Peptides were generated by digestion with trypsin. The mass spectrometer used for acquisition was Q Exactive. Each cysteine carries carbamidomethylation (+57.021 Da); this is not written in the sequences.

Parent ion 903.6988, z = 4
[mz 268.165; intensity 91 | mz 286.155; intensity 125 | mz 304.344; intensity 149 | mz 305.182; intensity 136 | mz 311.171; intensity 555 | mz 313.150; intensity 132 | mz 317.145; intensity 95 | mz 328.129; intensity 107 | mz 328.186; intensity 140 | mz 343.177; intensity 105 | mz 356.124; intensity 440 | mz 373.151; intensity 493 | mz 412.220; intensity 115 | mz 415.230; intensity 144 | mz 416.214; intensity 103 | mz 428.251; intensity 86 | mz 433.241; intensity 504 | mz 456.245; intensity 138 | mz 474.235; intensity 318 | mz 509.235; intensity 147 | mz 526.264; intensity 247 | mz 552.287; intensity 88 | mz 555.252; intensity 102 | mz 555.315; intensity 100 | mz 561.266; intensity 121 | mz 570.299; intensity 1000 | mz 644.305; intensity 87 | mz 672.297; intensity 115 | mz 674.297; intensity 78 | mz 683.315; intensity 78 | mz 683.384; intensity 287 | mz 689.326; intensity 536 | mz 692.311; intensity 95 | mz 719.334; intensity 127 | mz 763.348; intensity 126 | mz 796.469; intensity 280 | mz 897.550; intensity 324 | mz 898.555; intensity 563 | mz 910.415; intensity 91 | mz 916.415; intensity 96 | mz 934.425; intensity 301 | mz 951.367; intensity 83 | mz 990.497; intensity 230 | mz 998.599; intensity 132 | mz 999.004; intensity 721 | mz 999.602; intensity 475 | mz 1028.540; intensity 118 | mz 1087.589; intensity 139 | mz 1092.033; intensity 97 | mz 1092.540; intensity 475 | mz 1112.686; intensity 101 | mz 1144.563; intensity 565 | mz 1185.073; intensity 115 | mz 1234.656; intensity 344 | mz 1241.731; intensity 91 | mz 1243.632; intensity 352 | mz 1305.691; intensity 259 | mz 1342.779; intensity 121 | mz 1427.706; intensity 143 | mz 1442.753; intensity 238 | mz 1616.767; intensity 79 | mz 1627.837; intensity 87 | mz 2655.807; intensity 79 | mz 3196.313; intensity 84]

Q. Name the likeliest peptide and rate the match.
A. SGAPVNYSTGPIVWGEPGTNGQHAFYQLIHQGTK
Confidence: 0.99

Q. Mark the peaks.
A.
int(APV)	268.165
int(VW)	286.155
y_3	305.182
int(PVN)	311.171
b_4	313.150
int(VWG)	343.177
int(WGE)	373.151
b_5	412.220
y_4-H2O	415.230
y_4-NH3	416.214
y_4	433.241
int(PVNY)	474.235
b_6-NH3	509.235
b_6	526.264
y_5-H2O	552.287
int(PGTNGQ)	555.252
int(PVNYS)	561.266
y_5	570.299
b_7-NH3	672.297
y_6	683.384
b_7	689.326
y_7	796.469
b_10-H2O	916.415
b_10	934.425
y_18-NH3²⁺	990.497
y_18²⁺	999.004
y_9	1087.589
y_20²⁺	1092.033
b_12	1144.563
y_21²⁺	1185.073
y_10	1234.656
b_13	1243.632
y_11	1305.691
y_12	1442.753
y_14	1627.837

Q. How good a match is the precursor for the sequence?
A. Calculated m/z 903.6971 implies an error of +1.9 ppm.

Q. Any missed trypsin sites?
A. Zero missed sites.

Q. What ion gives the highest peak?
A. The peak at m/z 570.299 belongs to y_5, i.e. the last 5 residues (HQGTK), charge 1+.

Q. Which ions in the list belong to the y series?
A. y3, y4, y5, y6, y7, y9, y10, y11, y12, y14, y18, y20 and y21.